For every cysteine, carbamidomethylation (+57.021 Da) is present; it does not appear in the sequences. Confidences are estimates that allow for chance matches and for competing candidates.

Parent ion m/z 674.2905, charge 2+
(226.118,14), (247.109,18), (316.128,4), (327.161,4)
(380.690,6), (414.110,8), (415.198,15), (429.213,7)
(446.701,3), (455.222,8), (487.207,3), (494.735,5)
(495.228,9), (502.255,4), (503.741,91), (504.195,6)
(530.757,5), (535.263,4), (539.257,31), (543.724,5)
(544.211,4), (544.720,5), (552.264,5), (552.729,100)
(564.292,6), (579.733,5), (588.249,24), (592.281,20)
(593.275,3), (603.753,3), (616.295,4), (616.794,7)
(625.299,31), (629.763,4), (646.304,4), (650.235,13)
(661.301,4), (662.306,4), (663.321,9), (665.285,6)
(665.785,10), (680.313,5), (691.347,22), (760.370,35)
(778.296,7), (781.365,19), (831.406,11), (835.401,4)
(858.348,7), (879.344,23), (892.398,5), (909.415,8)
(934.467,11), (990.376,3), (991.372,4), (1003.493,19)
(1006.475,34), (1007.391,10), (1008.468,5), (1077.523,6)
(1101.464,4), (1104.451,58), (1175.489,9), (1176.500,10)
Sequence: ATAPQTQHVS[Phospho]PM
Match confidence: confident
Mods: phosphorylation on S10 | Elemental formula: C53H87N16O21PS | Monoisotopic mass: 1346.5690 Da | Share of listed intensity explained: 82% | Backbone bonds with an ion: 9 of 11 | Order not shown by the fragments: A1-T2, P11-M12
Fragment annotation: {"b3-H2O": 226.118, "y2": 247.109, "y3-H3PO4": 316.128, "y3": 414.110, "y4-H3PO4": 415.198, "y8-H3PO4^2+": 455.222, "int. QTQH": 495.228, "b10-H3PO4^2+": 502.255, "y9-H3PO4^2+": 503.741, "y8^2+": 504.195, "y10-H3PO4^2+": 539.257, "y9-H2O^2+": 543.724, "y9-NH3^2+": 544.211, "y5-H3PO4": 552.264, "y9^2+": 552.729, "y10-NH3^2+": 579.733, "y10^2+": 588.249, "int. PQTQH": 592.281, "precursor-H3PO4^2+": 625.299, "y11-H2O^2+": 629.763, "y5": 650.235, "precursor-H2O^2+": 665.285, "precursor-NH3^2+": 665.785, "y6-H3PO4": 680.313, "int. PQTQHV": 691.347, "y6": 778.296, "y7-H3PO4": 781.365, "b8": 835.401, "y7": 879.344, "y8-H3PO4": 909.415, "b9": 934.467, "y8-NH3": 990.376, "y8-NH3 iso1": 991.372, "b10-H3PO4": 1003.493, "y9-H3PO4": 1006.475, "y8": 1007.391, "y10-H3PO4": 1077.523, "b10": 1101.464, "y9": 1104.451, "y10": 1175.489, "y10 iso1": 1176.500}

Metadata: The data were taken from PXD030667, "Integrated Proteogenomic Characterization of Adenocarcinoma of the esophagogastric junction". Species of origin: Homo sapiens. Proteins were subjected to digestion with trypsin. These spectra were measured on autoflex.